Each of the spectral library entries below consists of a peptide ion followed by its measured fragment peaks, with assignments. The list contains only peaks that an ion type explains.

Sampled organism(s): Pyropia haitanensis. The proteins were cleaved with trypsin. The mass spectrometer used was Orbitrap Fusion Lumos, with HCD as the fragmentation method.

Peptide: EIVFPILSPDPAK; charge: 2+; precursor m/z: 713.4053
129.103: 22 = y1-H2O+
147.113: 28 = y1+
169.098: 14 = internal PA
183.149: 99 = internal PI-CO
201.123: 15 = y2-NH3+
211.145: 69 = internal PI
213.087: 27 = internal PD
215.139: 410 = a2+
217.136: 18 = internal FP-CO
218.150: 14 = y2+
219.149: 52 = internal VF-CO
225.124: 66 = b2-H2O+
243.135: 452 = b2+
245.130: 27 = internal FP
247.148: 26 = internal VF
297.194: 22 = y3-H2O+
315.205: 258 = y3+
324.198: 112 = b3-H2O+
342.205: 239 = b3+
358.214: 20 = internal FPI
381.177: 12 = internal PDPA
411.264: 61 = internal PILS
413.203: 15 = y4-NH3+
469.274: 107 = y9++
527.287: 268 = y5+
542.813: 22 = y10++
596.313: 26 = y6-H2O+
614.319: 257 = y6+
623.347: 120 = internal PILSPD
709.393: 16 = y7-H2O+
727.403: 242 = y7+
840.487: 102 = y8+
919.540: 24 = y9-H2O+
937.542: 999 = y9+
1084.611: 288 = y10+
1183.679: 116 = y11+
P(correct): 0.99

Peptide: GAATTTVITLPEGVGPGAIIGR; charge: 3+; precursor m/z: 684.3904
232.140: 116 = y2+
283.139: 92 = b4-H2O+
284.127: 154 = internal PEG
342.214: 280 = y7++
345.226: 110 = y3+
383.196: 85 = internal PEGV
440.218: 80 = internal PEGVG
458.312: 121 = y4+
529.352: 97 = y5+
561.821: 399 = y12++
584.307: 103 = b7-H2O+
586.366: 216 = y6+
602.303: 84 = b7+
618.357: 90 = y13++
740.446: 999 = y8+
798.432: 134 = b9-H2O+
896.534: 330 = y10+
911.522: 111 = b10-H2O+
1025.570: 145 = y11+
1122.637: 668 = y12+
1137.632: 84 = b12-H2O+
1336.761: 94 = y14+
P(correct): 0.99

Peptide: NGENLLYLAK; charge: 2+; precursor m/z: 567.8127
129.102: 483 = y1-H2O+
130.086: 194 = y1-NH3+
136.075: 141 = Y immonium
144.076: 302 = a2+
147.113: 345 = y1+
172.072: 552 = b2+
218.150: 755 = y2+
277.156: 269 = internal LY
284.089: 157 = b3-NH3+
301.113: 451 = b3+
331.234: 807 = y3+
390.241: 240 = internal LLY
494.302: 999 = y4+
504.284: 191 = internal NLLY
607.383: 814 = y5+
720.465: 423 = y6+
834.511: 954 = y7+
963.562: 210 = y8+
P(correct): 0.99

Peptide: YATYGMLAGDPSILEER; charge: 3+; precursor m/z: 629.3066
157.096: 51 = internal PS-CO
167.080: 34 = internal PS-H2O
175.117: 97 = y1+
185.091: 76 = internal PS
185.128: 42 = internal LA
207.112: 111 = a2+
235.106: 97 = b2+
244.092: 72 = internal AGD
280.165: 52 = internal PSI-H2O
287.133: 24 = y2-NH3+
298.175: 41 = internal PSI
302.152: 35 = internal GML
304.160: 158 = y2+
318.143: 64 = b3-H2O+
322.139: 61 = internal TYG
336.155: 52 = b3+
352.134: 47 = internal YGM
357.175: 59 = internal LAGD
393.176: 25 = internal ATYG
422.233: 281 = y7++
433.205: 171 = y3+
529.263: 26 = y4-NH3+
538.237: 39 = b5-H2O+
546.290: 451 = y4+
556.245: 42 = b5+
659.370: 261 = y5+
669.276: 139 = b6-H2O+
687.287: 83 = b6+
728.382: 40 = y6-H2O+
746.406: 434 = y6+
782.354: 93 = b7-H2O+
800.366: 50 = b7+
825.443: 104 = y7-H2O+
843.459: 999 = y7+
958.500: 56 = y8+
997.493: 29 = y9-H2O+
1015.507: 213 = y9+
1043.461: 36 = b10+
1068.531: 29 = y10-H2O+
1086.543: 132 = y10+
P(correct): 0.99